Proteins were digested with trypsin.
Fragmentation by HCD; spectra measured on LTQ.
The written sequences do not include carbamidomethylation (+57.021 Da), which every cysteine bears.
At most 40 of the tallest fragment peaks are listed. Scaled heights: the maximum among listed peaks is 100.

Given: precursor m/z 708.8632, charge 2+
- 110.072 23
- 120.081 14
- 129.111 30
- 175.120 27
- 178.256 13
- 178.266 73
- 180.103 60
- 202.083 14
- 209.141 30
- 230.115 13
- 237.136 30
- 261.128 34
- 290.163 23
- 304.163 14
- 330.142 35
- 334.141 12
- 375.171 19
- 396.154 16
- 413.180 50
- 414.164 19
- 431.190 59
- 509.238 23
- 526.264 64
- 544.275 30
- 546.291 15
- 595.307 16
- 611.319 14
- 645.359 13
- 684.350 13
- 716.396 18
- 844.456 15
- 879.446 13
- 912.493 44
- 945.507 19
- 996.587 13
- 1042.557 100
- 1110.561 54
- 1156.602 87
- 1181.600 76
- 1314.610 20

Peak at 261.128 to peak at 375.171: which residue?
The gap is 114.043, which matches asparagine (N), residue mass 114.043.

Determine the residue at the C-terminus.
Arginine [R].

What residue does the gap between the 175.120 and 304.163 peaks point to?
The gap amounts to 129.043; the matching residue is glutamate (E) at residue mass 129.043.

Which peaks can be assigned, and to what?
175.120 y1 +R, 304.163 y2 +E, 546.291 y4 +LE, 645.359 y5 +V, 716.396 y6 +A, 844.456 y7 +Q, 945.507 y8 +T, 1042.557 y9 +P, 1156.602 y10 +N, 261.128 b2 +IM(ox), 375.171 b3 +N

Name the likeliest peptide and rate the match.
IM(ox)NPTQAVLEER - 99%